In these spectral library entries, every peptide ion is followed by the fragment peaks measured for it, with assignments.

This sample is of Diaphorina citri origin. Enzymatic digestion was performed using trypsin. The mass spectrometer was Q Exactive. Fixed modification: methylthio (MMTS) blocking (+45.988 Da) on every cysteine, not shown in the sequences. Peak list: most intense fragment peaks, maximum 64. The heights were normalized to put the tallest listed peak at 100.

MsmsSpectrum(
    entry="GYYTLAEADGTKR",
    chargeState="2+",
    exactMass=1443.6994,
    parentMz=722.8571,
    ms2=[
    (100.42, 5.3),
    (118.11, 5.7),
    (131.94, 6.8),
    (136.08, 100.0, "immonium Y"),
    (171.26, 5.8),
    (173.13, 7.1),
    (175.12, 14.0, "y(1)"),
    (177.97, 5.6),
    (187.14, 9.5),
    (193.10, 33.4, "a(2)"),
    (198.46, 6.2),
    (221.09, 13.2, "b(2)"),
    (247.11, 13.7, "internal YT-H2O"),
    (265.12, 11.2, "internal YT"),
    (301.41, 6.8),
    (339.13, 9.5),
    (384.16, 15.9, "b(3)"),
    (417.21, 7.0),
    (461.28, 19.9, "y(4)"),
    (467.19, 16.6, "b(4)-H2O"),
    (480.76, 8.2, "y(9)++"),
    (531.29, 11.2, "y(10)++"),
    (565.37, 6.3),
    (576.31, 11.1, "y(5)"),
    (580.27, 6.3),
    (612.82, 10.6, "y(11)++"),
    (647.35, 20.0, "y(6)"),
    (708.89, 6.0),
    (776.39, 39.4, "y(7)"),
    (847.42, 56.8, "y(8)"),
    (960.51, 28.6, "y(9)"),
    (1061.56, 33.4, "y(10)"),
    (1186.83, 8.5)
]
)
Reliability: 99%

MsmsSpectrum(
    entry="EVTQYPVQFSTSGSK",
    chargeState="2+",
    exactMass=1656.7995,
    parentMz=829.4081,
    ms2=[
    (119.08, 6.3),
    (120.08, 2.4, "immonium F"),
    (129.10, 2.9, "y(1)-H2O"),
    (136.08, 5.2, "immonium Y"),
    (169.13, 3.5, "internal PV-CO"),
    (183.11, 7.1),
    (195.08, 4.3),
    (197.13, 3.9, "internal PV"),
    (201.12, 24.7, "a(2)"),
    (211.11, 6.7, "b(2)-H2O"),
    (212.10, 11.7, "internal TQ-H2O"),
    (229.12, 14.4, "b(2)"),
    (230.11, 42.2, "internal TQ"),
    (247.11, 2.4),
    (264.13, 2.9, "internal QY-CO"),
    (291.17, 2.5, "y(3)"),
    (292.13, 3.7, "internal QY"),
    (293.11, 2.9),
    (294.14, 8.0),
    (311.17, 6.7, "internal VTQ-H2O"),
    (312.16, 12.6, "b(3)-H2O"),
    (325.19, 8.2, "internal PVQ"),
    (329.18, 6.9, "internal VTQ"),
    (330.17, 4.0, "b(3)"),
    (339.17, 1.9),
    (347.16, 2.4),
    (348.16, 2.6),
    (357.18, 2.3, "y(7)++"),
    (378.20, 5.9, "y(4)"),
    (392.18, 2.2),
    (393.18, 7.4, "internal TQY"),
    (422.20, 8.6),
    (440.21, 13.4, "b(4)-H2O"),
    (458.22, 7.1, "b(4)"),
    (472.26, 3.6, "internal PVQF"),
    (479.24, 4.3, "y(5)"),
    (519.27, 3.1, "y(10)++"),
    (522.22, 3.0),
    (559.29, 2.0, "internal PVQFS"),
    (566.28, 11.7, "y(6)"),
    (576.27, 2.6),
    (585.26, 2.1),
    (586.26, 2.2),
    (593.29, 3.3, "a(5)"),
    (600.80, 6.7, "y(11)++"),
    (603.28, 6.3, "b(5)-H2O"),
    (621.29, 6.0, "b(5)"),
    (713.35, 14.3, "y(7)"),
    (824.38, 5.7, "y(8)-NH3"),
    (841.41, 9.3, "y(8)"),
    (940.48, 4.9, "y(9)"),
    (1001.50, 2.4),
    (1019.52, 5.7, "y(10)-H2O"),
    (1020.51, 5.0),
    (1037.52, 100.0, "y(10)"),
    (1038.30, 2.5),
    (1183.58, 2.0),
    (1200.59, 25.7, "y(11)"),
    (1202.61, 4.1),
    (1209.50, 3.0),
    (1311.64, 2.6),
    (1328.65, 2.6, "y(12)"),
    (1429.69, 2.4, "y(13)"),
    (1430.70, 2.9, "y(13) isotope")
]
)
Reliability: 99%

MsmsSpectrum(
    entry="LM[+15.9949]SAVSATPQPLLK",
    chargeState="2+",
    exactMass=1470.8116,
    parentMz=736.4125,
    ms2=[
    (115.09, 3.6),
    (129.07, 3.8),
    (129.10, 17.1, "y(1)-H2O"),
    (130.09, 7.3, "y(1)-NH3"),
    (136.08, 9.3),
    (147.11, 12.6, "y(1)"),
    (155.06, 3.7),
    (169.13, 6.8),
    (171.08, 3.8),
    (175.12, 4.7),
    (180.10, 100.0),
    (180.12, 7.4),
    (197.13, 13.7, "b(2)-CH4SO"),
    (201.12, 4.3),
    (211.14, 8.6, "internal PL"),
    (212.10, 6.2),
    (217.06, 4.2, "internal M[+15.9949]S-H2O"),
    (226.12, 22.9, "internal PQ"),
    (235.07, 12.0, "internal M[+15.9949]S"),
    (242.18, 4.2, "y(2)-H2O"),
    (244.10, 11.8),
    (258.14, 6.8, "internal SAV"),
    (260.20, 12.9, "y(2)"),
    (261.13, 54.4, "b(2)"),
    (283.14, 4.5),
    (284.16, 3.8, "b(3)-CH4SO"),
    (288.10, 5.7, "internal M[+15.9949]SA-H2O"),
    (306.11, 15.9, "internal M[+15.9949]SA"),
    (316.10, 5.5),
    (324.23, 6.0, "internal PLL"),
    (330.15, 20.2, "b(3)-H2O"),
    (332.65, 4.0),
    (334.11, 6.1),
    (348.16, 20.3, "b(3)"),
    (355.20, 4.4, "b(4)-CH4SO"),
    (368.15, 3.8),
    (373.19, 4.0),
    (377.18, 4.3),
    (388.22, 5.5),
    (391.20, 3.8, "a(4)"),
    (401.18, 25.7, "b(4)-H2O"),
    (405.18, 9.8, "internal M[+15.9949]SAV"),
    (419.19, 14.0, "b(4)"),
    (454.26, 7.7, "b(5)-CH4SO"),
    (470.33, 50.0, "y(4)"),
    (490.27, 4.1, "a(5)"),
    (500.25, 8.1, "b(5)-H2O"),
    (518.26, 6.4, "b(5)"),
    (549.34, 5.5, "internal PQPLL"),
    (592.30, 5.4),
    (635.05, 4.1),
    (695.45, 39.3, "y(6)"),
    (703.36, 4.6),
    (796.48, 17.2, "y(7)"),
    (816.45, 7.5),
    (867.54, 15.5, "y(8)"),
    (887.48, 8.2),
    (954.56, 56.3, "y(9)"),
    (1000.56, 5.4),
    (1053.63, 23.7, "y(10)"),
    (1102.35, 4.1),
    (1124.68, 6.8, "y(11)"),
    (1211.70, 31.7, "y(12)"),
    (1346.93, 5.1)
]
)
Reliability: 99%